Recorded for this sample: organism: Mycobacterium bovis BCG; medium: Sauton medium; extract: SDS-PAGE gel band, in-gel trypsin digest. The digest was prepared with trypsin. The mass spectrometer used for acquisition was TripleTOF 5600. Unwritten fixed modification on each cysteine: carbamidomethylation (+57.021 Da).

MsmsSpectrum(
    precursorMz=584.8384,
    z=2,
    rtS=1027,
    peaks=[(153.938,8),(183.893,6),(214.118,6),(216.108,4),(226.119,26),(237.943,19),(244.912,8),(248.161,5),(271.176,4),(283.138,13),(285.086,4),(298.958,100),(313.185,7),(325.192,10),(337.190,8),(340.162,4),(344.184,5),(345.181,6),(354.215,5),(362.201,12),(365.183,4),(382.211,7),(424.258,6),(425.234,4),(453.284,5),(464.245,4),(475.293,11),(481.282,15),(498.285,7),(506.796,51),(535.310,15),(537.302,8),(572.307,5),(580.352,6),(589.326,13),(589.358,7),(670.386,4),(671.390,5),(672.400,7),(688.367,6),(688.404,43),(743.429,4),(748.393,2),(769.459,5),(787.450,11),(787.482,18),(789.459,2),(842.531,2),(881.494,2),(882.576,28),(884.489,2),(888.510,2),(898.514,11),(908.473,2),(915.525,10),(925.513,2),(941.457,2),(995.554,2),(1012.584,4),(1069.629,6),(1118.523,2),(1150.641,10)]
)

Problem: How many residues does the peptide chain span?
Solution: It has 11 residues.

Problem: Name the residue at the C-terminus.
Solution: The residue is lysine (K).

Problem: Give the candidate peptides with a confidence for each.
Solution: VGPQVVNINTK - 99%

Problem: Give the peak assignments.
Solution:
  506.796 y9++
  688.404 y6
  226.119 internal PQ
  787.482 y7
  481.282 b5
  535.310 y10++
  589.326 y5
  362.201 y3
  475.293 y4
  898.514 y8-NH3
  325.192 internal PQV
  915.525 y8
  498.285 y9-NH3++
  382.211 b4
  580.352 b6
  345.181 y3-NH3
  424.258 internal PQVV
  1069.629 y10
  769.459 y7-H2O
  248.161 y2
  453.284 a5
  572.307 y5-NH3
  354.215 a4
  671.390 y6-NH3
  464.245 b5-NH3
  670.386 y6-H2O
  365.183 b4-NH3
  1012.584 y9
  789.459 b8-H2O
  995.554 y9-NH3

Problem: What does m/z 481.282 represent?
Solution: m/z 481.282 is b5: the first 5 residues (VGPQV), charge 1+.

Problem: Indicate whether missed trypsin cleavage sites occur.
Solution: None.